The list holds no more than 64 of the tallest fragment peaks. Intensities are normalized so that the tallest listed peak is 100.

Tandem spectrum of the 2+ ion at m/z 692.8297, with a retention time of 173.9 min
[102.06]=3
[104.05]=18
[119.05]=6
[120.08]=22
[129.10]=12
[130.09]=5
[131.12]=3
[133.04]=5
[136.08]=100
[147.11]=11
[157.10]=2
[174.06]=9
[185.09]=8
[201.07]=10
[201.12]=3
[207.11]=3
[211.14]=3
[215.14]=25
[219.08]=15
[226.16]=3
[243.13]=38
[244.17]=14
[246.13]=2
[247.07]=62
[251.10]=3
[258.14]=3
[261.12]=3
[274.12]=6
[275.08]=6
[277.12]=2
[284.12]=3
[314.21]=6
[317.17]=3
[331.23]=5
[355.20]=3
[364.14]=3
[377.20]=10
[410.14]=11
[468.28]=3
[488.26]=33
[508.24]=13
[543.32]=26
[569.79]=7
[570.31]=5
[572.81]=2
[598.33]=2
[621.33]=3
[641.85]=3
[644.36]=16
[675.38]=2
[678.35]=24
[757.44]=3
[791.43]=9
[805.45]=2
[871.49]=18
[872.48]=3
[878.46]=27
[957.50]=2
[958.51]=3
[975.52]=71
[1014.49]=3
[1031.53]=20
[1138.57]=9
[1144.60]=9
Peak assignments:
m/z 147.11: y1 +K
m/z 377.20: y3 +TE
m/z 508.24: y4 +M
m/z 678.35: y6 +GL
m/z 791.43: y7 +L
m/z 878.46: y8 +S
m/z 975.52: y9 +P
m/z 488.26: y9(2+)
m/z 1138.57: y10 +Y
m/z 569.79: y10(2+)
m/z 247.07: b2 +MD
m/z 410.14: b3 +Y
m/z 129.10: y1-H2O
m/z 130.09: y1-NH3
m/z 258.14: y2-H2O
m/z 957.50: y9-H2O
m/z 219.08: a2
m/z 157.10: internal PS-CO
m/z 185.09: internal PS
m/z 201.12: internal SL
m/z 261.12: internal YP
m/z 355.20: internal PSLG
m/z 468.28: internal PSLGL
m/z 102.06: immonium E
m/z 104.05: immonium M
m/z 136.08: immonium Y
Suggested sequence: MDYPSLGLMTEK
Confidence: very high
Modifications: none | Calculated mass: 1383.6414 Da | Precursor error: +2.5 ppm | Cleavages seen: 8 of 11 | Species: Homo sapiens | Observed mass: 1383.645 Da | Stretches of unproven order: M1-D2, G7-L8, T10-E11

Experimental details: Species: Homo sapiens. Sample details: material: peripheral blood mononuclear cell nuclear extract; treatment: none (nuclear proteome); extract: nuclear extract, FASP digest; method: label-free, UPS2 spike-in. The method of fragmentation was HCD.